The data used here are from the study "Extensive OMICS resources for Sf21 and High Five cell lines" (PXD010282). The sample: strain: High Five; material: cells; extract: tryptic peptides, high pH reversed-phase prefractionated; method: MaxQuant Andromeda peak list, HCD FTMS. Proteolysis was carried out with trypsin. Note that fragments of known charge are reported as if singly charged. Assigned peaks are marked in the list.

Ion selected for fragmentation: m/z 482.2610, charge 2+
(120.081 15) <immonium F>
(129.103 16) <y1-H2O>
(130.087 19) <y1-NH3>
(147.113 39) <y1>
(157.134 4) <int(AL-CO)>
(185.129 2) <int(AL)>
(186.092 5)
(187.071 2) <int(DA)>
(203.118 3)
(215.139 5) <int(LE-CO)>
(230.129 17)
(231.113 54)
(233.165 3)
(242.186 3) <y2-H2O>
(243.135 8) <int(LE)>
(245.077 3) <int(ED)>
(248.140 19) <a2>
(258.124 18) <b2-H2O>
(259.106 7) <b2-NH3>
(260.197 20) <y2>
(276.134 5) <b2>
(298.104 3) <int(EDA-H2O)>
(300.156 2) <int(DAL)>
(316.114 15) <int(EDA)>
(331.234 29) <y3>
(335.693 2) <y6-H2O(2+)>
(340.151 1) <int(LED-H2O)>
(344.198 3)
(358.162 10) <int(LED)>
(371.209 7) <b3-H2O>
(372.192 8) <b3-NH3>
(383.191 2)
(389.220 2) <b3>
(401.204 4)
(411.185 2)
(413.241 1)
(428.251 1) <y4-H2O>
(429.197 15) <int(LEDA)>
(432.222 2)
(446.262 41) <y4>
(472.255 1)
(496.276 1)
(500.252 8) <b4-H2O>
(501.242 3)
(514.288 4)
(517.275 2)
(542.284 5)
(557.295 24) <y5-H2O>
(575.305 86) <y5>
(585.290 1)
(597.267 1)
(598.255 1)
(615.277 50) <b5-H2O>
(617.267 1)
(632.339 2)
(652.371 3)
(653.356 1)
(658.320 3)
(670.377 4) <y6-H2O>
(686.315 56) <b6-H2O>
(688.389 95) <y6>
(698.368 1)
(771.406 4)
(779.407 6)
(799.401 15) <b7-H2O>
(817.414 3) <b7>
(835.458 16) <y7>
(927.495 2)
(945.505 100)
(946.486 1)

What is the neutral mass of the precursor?
A neutral mass of 962.507 Da follows from (m/z − 1.00728) × 2.

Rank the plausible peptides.
QFLEDALK
Certainty: 99%